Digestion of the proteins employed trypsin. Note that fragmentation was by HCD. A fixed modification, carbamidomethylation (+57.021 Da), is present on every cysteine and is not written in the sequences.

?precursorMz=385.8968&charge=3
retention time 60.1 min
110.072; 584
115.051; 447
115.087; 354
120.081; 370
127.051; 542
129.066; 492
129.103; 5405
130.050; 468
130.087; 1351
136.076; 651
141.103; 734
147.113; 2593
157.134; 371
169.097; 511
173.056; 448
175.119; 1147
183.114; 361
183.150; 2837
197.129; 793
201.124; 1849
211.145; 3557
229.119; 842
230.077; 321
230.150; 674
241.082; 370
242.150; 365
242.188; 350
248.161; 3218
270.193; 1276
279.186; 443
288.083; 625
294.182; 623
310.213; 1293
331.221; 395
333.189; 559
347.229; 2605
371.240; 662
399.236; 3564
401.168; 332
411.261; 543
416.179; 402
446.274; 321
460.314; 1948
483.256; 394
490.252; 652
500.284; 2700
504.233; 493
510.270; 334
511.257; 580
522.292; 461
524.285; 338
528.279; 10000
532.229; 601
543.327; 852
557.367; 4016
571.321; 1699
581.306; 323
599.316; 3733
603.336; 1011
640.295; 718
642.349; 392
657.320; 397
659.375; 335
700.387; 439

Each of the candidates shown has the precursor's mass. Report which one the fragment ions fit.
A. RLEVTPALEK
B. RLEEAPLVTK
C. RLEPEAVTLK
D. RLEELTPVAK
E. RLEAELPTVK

B, that is, RLEEAPLVTK. Matched b and y ions per candidate: 4 for A, 10 for B, 5 for C, 5 for D and 8 for E.

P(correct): 0.99
Fragment annotation: 528.279 -> b4 | 129.103 -> y1-H2O | 557.367 -> y5 | 599.316 -> b5 | 399.236 -> b3 | 211.145 -> internal-PL | 248.161 -> y2 | 183.150 -> internal-PL-CO | 500.284 -> a4 | 347.229 -> y3 | 147.113 -> y1 | 460.314 -> y4 | 201.124 -> internal-VT | 571.321 -> a5 | 130.087 -> y1-NH3 | 310.213 -> internal-PLV | 270.193 -> b2 | 141.103 -> internal-AP-CO | 230.150 -> y2-H2O | 371.240 -> a3 | 511.257 -> b4-NH3 | 411.261 -> internal-PLVT | 169.097 -> internal-AP | 279.186 -> y5++ | 183.114 -> internal-VT-H2O | 510.270 -> b4-H2O | 581.306 -> b5-H2O